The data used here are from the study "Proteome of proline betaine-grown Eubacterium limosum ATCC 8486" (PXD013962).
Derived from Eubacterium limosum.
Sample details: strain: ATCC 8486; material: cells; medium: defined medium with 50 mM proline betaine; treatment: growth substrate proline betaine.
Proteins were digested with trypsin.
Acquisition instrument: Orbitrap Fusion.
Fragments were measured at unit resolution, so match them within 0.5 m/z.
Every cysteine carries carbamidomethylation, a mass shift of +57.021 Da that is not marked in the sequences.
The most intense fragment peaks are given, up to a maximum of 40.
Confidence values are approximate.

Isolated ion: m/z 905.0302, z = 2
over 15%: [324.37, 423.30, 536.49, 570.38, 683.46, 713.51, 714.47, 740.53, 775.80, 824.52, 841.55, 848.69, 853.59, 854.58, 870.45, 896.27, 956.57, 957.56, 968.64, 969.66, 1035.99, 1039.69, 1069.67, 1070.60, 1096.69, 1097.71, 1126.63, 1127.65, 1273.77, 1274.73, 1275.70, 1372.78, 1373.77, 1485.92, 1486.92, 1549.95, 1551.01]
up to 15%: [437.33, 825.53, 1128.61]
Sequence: IPILVFGLDQPENILK
Estimated probability: 0.99
Next best: none found
Elemental formula: C86H141N19O23
Calculated monoisotopic mass: 1808.0448 Da
Explained intensity: 85%
Bonds covered: 10 of 15
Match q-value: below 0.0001
Taxon: Eubacterium limosum
Observed mass: 1808.046 Da
Residues the ladder does not order: P2-I3, P11-I14, L15-K16
Fragment ions:
- 713.51: y6
- 841.55: y7 +Q
- 956.57: y8 +D
- 1069.67: y9 +L
- 1126.63: y10 +G
- 1273.77: y11 +F
- 1372.78: y12 +V
- 1485.92: y13 +L
- 848.69: y15++ +PI
- 324.37: b3 +IPI
- 437.33: b4 +L
- 536.49: b5 +V
- 683.46: b6 +F
- 740.53: b7 +G
- 853.59: b8 +L
- 968.64: b9 +D
- 1096.69: b10 +Q
- 1549.95: b14
- 824.52: y7-NH3
- 896.27: precursor-H2O++
- 714.47: y6 isotope
- 825.53: y7-NH3 isotope
- 854.58: b8 isotope
- 957.56: y8 isotope
- 969.66: b9 isotope
- 1070.60: y9 isotope
- 1097.71: b10 isotope
- 1127.65: y10 isotope
- 1274.73: y11 isotope
- 1373.77: y12 isotope
- 1486.92: y13 isotope